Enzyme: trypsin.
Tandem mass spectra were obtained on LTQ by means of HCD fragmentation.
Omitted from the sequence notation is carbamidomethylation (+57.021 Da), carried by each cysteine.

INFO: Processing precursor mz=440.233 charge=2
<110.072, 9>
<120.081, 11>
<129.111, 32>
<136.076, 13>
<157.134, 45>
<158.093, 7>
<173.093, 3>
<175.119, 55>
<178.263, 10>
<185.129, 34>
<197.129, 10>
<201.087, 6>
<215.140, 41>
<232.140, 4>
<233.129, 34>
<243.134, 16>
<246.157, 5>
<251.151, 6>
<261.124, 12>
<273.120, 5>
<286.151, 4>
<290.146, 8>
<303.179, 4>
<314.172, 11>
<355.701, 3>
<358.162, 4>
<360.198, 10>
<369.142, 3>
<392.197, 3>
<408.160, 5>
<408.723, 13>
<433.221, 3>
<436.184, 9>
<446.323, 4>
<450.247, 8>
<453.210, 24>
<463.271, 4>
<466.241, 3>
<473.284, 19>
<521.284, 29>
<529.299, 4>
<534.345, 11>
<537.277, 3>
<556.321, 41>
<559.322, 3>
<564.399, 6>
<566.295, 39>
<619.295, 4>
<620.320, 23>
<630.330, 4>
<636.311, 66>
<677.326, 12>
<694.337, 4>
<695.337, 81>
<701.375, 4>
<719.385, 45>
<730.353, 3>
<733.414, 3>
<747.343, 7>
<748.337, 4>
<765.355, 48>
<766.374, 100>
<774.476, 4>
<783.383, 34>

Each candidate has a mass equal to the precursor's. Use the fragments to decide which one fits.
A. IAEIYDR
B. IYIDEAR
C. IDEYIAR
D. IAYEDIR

The answer is IAEIYDR, option A. For the b and y ions, the match counts are 8 for A, 3 for B, 4 for C and 4 for D.

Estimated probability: 0.99
Fragment ions: Imm-Y = 136.076, a2 = 157.134, y1-17 = 158.093, int(AE-28) = 173.093, y1 = 175.119, b2 = 185.129, int(AE) = 201.087, int(EI-28) = 215.140, int(EI) = 243.134, y2-17 = 273.120, y2 = 290.146, b3 = 314.172, y3-17 = 436.184, y3 = 453.210, y4 = 566.295, y5-18 = 677.326, y5 = 695.337, y6 = 766.374